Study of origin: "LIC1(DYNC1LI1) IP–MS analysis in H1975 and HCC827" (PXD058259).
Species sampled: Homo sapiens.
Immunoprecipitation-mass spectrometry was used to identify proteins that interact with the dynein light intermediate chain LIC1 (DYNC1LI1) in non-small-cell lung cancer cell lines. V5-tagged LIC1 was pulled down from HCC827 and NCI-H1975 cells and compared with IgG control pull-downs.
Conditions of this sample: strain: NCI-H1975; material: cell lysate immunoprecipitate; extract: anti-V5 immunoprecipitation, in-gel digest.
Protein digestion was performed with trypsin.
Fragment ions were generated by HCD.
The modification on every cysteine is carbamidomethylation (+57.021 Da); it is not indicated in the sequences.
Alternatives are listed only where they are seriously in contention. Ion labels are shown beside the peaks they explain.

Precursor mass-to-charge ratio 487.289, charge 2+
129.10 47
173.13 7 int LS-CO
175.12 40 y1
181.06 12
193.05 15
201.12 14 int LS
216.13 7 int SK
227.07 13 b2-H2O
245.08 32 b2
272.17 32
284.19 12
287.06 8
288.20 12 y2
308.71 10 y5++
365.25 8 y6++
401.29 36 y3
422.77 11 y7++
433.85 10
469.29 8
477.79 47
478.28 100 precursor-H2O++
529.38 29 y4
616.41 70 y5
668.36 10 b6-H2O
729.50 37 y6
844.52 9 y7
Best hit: EDLSKIIR [99%]
Mods: none; Monoisotopic mass: 972.5604 Da; Bonds covered: 7 of 7; Organism: Homo sapiens; Precursor neutral mass: 972.563 Da